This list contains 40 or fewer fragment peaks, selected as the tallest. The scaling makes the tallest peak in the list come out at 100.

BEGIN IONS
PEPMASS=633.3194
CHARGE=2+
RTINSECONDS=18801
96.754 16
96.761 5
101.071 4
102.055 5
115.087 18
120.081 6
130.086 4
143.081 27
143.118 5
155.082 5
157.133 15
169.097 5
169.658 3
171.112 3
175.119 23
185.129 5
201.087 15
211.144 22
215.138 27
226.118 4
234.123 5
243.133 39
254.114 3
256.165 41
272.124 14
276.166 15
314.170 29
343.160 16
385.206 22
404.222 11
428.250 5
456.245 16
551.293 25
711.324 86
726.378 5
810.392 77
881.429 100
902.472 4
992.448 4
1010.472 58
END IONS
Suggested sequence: AAIEAVC(cam)FQTR
Match probability: 99%
Mods: carbamidomethylation on C7
Explained intensity: 85%
Source protein: Probable glycerol kinase (TRIADDRAFT_20207, B3RIG4)
Location: 392-402
Neutral mass: 1264.624 Da
Assigned peaks: Imm-Q at 101.071 | Imm-E at 102.055 | a2 at 115.087 | Imm-F at 120.081 | b2 at 143.081 | internal AV-28 at 143.118 | internal AI-28 at 157.133 | internal AV at 171.112 | y1 at 175.119 | internal AI at 185.129 | internal EA at 201.087 | internal IE-28 at 215.138 | internal IE at 243.133 | b3 at 256.165 | y2 at 276.166 | internal AIE at 314.170 | b4 at 385.206 | y3 at 404.222 | a5 at 428.250 | b5 at 456.245 | y4 at 551.293 | y5 at 711.324 | y6 at 810.392 | y7 at 881.429 | y8 at 1010.472

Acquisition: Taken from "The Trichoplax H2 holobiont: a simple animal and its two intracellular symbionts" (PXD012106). Species of origin: Trichoplax sp. H2. Recorded for this sample: material: whole animals. Digest: trypsin. Measured on Q Exactive (HCD).